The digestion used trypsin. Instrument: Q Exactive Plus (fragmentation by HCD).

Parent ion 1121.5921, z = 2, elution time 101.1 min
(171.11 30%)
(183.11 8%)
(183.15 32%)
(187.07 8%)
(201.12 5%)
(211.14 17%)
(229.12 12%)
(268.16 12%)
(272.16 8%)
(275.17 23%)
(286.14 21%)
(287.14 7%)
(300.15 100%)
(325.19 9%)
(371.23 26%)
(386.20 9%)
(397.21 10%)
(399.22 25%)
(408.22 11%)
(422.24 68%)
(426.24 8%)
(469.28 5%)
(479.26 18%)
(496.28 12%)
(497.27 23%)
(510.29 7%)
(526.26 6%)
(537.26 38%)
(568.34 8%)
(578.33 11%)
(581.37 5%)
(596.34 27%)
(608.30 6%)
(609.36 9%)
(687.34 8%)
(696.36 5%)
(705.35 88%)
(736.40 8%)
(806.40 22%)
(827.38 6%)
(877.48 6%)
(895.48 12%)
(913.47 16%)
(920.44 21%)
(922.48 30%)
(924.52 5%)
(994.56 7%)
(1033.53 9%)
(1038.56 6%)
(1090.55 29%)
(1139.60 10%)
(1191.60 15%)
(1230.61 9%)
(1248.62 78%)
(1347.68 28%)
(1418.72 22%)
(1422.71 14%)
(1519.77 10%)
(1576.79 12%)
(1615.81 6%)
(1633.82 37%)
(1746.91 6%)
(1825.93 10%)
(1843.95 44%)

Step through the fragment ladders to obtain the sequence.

Neutral precursor mass: 2241.170 Da, from m/z 1121.5921 at charge 2+.

Start at 19.018 (water plus a proton) and follow the y series from the C-terminus:
y ion 275.17: +256.15 = maybe K + Q; order not shown
y ion 422.24: +147.07 = F
y ion 537.26: +115.02 = D
y ion 608.30: +71.04 = A
y ion 705.35: +97.05 = P
y ion 806.40: +101.05 = T
y ion 920.44: +114.04 = N
y ion 1033.53: +113.09 = L/I
y ion 1090.55: +57.02 = G
y ion 1191.60: +101.05 = T
y ion 1248.62: +57.02 = G
y ion 1347.68: +99.06 = V
y ion 1418.72: +71.04 = A
y ion 1519.77: +101.05 = T
y ion 1576.79: +57.02 = G
y ion 1633.82: +57.03 = G
y ion 1746.91: +113.09 = L/I
y ion 1843.95: +97.04 = P
From the final y ion to the whole peptide (MH+): 398.23 = an unresolved gap

From the N-terminus, the b series, with one proton (1.007) as its origin:
b2 171.11: +170.10 = maybe A + V, or G + L/I; order not shown
b3 300.15: +129.04 = E
b4 399.22: +99.07 = V
b5 496.28: +97.06 = P
b6 609.36: +113.08 = L/I
b ion 895.48: +286.12 = an unresolved gap
b ion 994.56: +99.08 = V

These singly charged ions give only part of the sequence: (170.10 Da)EVPLGGTAVGTGLNTPADF(256.15 Da). Mass does not tell L from I, so L stands for either.

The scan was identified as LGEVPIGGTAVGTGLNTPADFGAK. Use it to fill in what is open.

LG weighs 170.106, for the gap of 170.10.
GAK weighs 256.154, for the gap of 256.15.
Calculated mass 2241.164 Da; observed 2241.170 Da.

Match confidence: 0.99
Peak assignments: {"275.17": "y3", "422.24": "y4", "537.26": "y5", "608.30": "y6", "705.35": "y7", "806.40": "y8", "920.44": "y9", "1033.53": "y10", "1090.55": "y11", "1191.60": "y12", "1248.62": "y13", "1347.68": "y14", "1418.72": "y15", "1519.77": "y16", "1576.79": "y17", "1633.82": "y18", "1746.91": "y19", "1843.95": "y20", "922.48": "y20^2", "171.11": "b2", "300.15": "b3", "399.22": "b4", "496.28": "b5", "609.36": "b6", "895.48": "b10", "994.56": "b11", "201.12": "y2-17", "687.34": "y7-18", "1230.61": "y13-18", "1615.81": "y18-18", "1825.93": "y20-18", "913.47": "y20-18^2", "877.48": "b10-18", "272.16": "a3", "371.23": "a4", "183.15": "internal-PI-28", "187.07": "internal-GE", "211.14": "internal-PI", "229.12": "internal-EV", "268.16": "internal-PIG", "286.14": "internal-GEV", "287.14": "internal-GGTA", "325.19": "internal-PIGG", "386.20": "internal-TGLN", "426.24": "internal-LNTP", "497.27": "internal-PIGGTA"}